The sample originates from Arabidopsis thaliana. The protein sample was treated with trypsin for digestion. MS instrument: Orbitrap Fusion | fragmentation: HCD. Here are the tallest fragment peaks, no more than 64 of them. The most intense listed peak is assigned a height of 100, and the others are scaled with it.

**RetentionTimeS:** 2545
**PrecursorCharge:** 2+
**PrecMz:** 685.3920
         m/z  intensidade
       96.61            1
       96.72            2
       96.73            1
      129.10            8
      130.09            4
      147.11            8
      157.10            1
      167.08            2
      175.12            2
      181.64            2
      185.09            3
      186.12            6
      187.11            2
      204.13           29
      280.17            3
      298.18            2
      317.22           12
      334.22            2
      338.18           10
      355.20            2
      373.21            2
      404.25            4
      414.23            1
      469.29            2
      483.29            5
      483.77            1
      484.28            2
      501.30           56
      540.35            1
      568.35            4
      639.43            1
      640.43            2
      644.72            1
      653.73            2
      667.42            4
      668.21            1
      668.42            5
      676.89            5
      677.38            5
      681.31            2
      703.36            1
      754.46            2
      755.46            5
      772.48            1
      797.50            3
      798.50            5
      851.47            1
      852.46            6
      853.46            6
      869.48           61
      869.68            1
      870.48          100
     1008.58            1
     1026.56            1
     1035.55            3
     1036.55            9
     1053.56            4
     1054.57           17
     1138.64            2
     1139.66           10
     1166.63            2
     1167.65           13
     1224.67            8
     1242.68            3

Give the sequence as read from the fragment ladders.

The precursor m/z of 685.3920 at charge 2+ translates to a neutral mass of 1368.769 Da.

y series | from C-terminus | start H2O + H+ (19.018):
y1 147.11: +128.09 = K
y2 204.13: +57.02 = G
y3 317.22: +113.09 = L/I
y4 404.25: +87.03 = S
y5 501.30: +97.05 = P
y7 703.36: +202.06 = a gap that fits A + M, or C + V, or D + S (order open)
Between the last y ion and the whole peptide (MH+): 666.42 = a gap of unknown composition

b series from the N-terminal end, starting value H+ (1.007):
b(n) 469.29: +468.28 = a gap of unknown composition
b(n) 568.35: +99.06 = V
b(n) 667.42: +99.07 = V
b(n) 754.46: +87.04 = S
b(n) 869.48: +115.02 = D
b(n) 1053.56: +184.08 = a gap that fits P + S (order open)
The whole peptide (MH+ - H2O) lies 298.21 above the last b ion, matching a gap of unknown composition

Sequence with mass gaps: {468.28}VVSDPSLGK. Mass does not tell L from I, so L stands for either.

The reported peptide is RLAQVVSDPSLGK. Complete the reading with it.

RLAQ accounts for the 468.28 gap (calc. 468.281).
Its calculated mass is 1368.773 Da, and the precursor gives 1368.769.

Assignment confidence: secure, 99%
Ion assignments: {"y1-H2O": 129.10, "y1-NH3": 130.09, "y1": 147.11, "int. PS-CO": 157.10, "int. PS-H2O": 167.08, "int. PS": 185.09, "y2-H2O": 186.12, "y2-NH3": 187.11, "y2": 204.13, "int. PSL-H2O": 280.17, "int. PSL": 298.18, "y3": 317.22, "b6++": 334.22, "int. PSLG": 355.20, "y4": 404.25, "int. QVVS": 414.23, "b4": 469.29, "y5-H2O": 483.29, "b9++": 483.77, "y5": 501.30, "b5": 568.35, "a6": 639.43, "b6": 667.42, "y7": 703.36, "b7": 754.46, "b8-H2O": 851.47, "b8-NH3": 852.46, "b8-NH3 iso1": 853.46, "b8": 869.48, "b10": 1053.56}